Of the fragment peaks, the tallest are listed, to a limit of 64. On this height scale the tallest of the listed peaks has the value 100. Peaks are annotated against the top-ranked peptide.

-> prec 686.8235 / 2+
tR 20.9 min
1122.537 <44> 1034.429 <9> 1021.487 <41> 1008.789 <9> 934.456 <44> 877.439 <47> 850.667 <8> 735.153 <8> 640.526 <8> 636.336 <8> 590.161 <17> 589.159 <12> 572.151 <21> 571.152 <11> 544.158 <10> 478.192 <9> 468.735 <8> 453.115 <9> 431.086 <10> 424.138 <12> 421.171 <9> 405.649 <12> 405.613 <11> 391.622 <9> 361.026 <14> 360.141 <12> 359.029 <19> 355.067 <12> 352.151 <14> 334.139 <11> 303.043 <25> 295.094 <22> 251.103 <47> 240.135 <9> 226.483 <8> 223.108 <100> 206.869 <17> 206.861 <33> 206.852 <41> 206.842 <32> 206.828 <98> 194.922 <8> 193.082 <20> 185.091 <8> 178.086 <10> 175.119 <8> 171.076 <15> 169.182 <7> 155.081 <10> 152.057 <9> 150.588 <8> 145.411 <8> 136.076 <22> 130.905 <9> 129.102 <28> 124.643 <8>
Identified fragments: 136.076: Imm-Y, 193.082: y2, 223.108: a2, 251.103: b2, 334.139: b3-H2O, 352.151: b3, 421.171: b4-H2O, 478.192: b5-H2O, 636.336: y6, 877.439: y9, 934.456: y10, 1021.487: y11, 1122.537: y12
Candidate peptides: {"SYTSGPGSRISSSS": 0.90}
PTMs: none; Molecular formula: C55H89N17O24; Calculated monoisotopic mass: 1371.6266 Da; Share of listed intensity explained: 39%; Cleavages seen: 6 of 13; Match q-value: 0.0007; Source protein: Keratin, type II cytoskeletal 8 (KRT8, P05787); Protein's organism: Homo sapiens; Neutral mass: 1371.632 Da; Peptide ends: one end was not made by the enzyme

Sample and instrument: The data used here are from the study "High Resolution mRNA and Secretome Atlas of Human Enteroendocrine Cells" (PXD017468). Organism(s): Homo sapiens. Cleavage enzyme: trypsin. Peptides were fragmented with HCD and the spectra were recorded on Q Exactive HF.